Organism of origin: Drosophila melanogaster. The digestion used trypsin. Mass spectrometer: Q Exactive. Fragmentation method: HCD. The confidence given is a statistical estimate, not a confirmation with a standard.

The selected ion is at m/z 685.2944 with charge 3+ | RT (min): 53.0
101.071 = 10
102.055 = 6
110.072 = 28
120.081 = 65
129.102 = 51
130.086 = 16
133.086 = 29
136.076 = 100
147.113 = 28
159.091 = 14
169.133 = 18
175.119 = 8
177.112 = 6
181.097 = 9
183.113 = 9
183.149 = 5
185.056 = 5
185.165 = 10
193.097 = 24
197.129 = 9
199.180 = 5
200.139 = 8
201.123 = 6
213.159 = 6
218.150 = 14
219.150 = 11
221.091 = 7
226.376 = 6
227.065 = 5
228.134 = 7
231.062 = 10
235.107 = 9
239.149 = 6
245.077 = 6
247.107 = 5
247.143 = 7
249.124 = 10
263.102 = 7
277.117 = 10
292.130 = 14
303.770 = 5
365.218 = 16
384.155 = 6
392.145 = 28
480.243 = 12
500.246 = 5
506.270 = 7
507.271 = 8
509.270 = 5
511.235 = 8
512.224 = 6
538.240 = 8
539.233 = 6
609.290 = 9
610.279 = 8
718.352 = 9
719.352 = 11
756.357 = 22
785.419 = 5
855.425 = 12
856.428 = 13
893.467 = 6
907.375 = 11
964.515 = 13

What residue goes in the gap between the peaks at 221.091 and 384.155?
Difference 163.064, in line with tyrosine (Y) (residue mass 163.063).

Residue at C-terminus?
K, that is, lysine.

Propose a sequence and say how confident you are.
* GYYQDDDDNIVFEDFAK (confident)

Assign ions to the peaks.
y1 at 147.113; y2 at 218.150; y3 at 365.218; y3(2+) at 183.113; y4 at 480.243; y5 at 609.290; y6 at 756.357; y7 at 855.425; b2 at 221.091; b3 at 384.155; y1-18 at 129.102; y1-17 at 130.086; y2-18 at 200.139; y2-17 at 201.123; a2 at 193.097; internal-IV-28 at 185.165; internal-IV at 213.159; internal-VF-28 at 219.150; internal-ED-18 at 227.065; internal-NI at 228.134; internal-DD at 231.062; internal-DF-28 at 235.107; internal-ED at 245.077; internal-VF at 247.143; internal-FE-28 at 249.124; internal-DF at 263.102; internal-FE at 277.117; internal-YQ at 292.130; internal-FED at 392.145; Imm-Q at 101.071; Imm-E at 102.055; Imm-F at 120.081; Imm-Y at 136.076; y7 iso1 at 856.428

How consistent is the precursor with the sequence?
Calculation gives m/z 685.2936, hence an error of +1.2 ppm.